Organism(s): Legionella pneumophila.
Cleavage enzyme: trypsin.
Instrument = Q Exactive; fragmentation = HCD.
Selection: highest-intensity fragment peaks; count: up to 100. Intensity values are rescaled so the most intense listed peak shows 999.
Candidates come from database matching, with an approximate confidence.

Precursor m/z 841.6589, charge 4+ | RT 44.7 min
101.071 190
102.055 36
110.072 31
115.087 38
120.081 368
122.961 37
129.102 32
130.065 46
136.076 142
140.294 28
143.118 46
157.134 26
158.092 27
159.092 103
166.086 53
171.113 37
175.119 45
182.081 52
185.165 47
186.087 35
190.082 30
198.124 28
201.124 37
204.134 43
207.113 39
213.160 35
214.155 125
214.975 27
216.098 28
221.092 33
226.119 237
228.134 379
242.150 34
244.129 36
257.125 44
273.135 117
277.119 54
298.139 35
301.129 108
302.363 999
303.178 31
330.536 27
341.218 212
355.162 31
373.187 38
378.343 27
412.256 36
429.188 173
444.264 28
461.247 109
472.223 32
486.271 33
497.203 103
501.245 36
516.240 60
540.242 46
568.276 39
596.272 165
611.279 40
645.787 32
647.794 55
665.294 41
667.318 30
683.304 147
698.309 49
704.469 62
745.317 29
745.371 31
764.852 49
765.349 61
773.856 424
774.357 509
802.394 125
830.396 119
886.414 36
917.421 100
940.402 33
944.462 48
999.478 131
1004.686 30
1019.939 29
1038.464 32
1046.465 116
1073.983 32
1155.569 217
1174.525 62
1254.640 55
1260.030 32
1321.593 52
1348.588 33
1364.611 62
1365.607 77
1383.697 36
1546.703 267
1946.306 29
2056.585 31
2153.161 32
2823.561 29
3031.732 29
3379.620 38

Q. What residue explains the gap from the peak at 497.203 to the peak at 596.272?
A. The distance between the peaks is 99.069, which fits the residue mass of valine (V), 99.068.

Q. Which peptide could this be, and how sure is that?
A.
1. YGFEVSPEQANAAIVQIPQFQEDGHFSAQR, 0.99

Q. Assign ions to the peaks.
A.
ion	m/z
y13++ 13C	774.357
y13++	773.856
imm F	120.081
y13	1546.703
y21-NH3++	1155.569
internal IVQ	341.218
imm Q	101.071
internal GHFS	429.188
b5	596.272
b6	683.304
imm Y	136.076
y7	802.394
y14++	830.396
y9	1046.465
y4	461.247
b4	497.203
y8	917.421
b13 13C	1365.607
b13	1364.611
y10	1174.525
y13-NH3++	765.349
y13+++	516.240
y11	1321.593
y13-H2O++	764.852
internal PEQAN	540.242
y1	175.119
internal ANA	257.125
b6-H2O	665.294
internal PEQANA	611.279
a5	568.276
y6++	373.187
internal PQFQ	501.245
imm E	102.055
internal AIVQ	412.256
b2	221.092
internal IPQF	486.271
y6	745.371
imm H	110.072
internal PEQ	355.162
y2	303.178
internal PQFQED	745.317
y1-NH3	158.092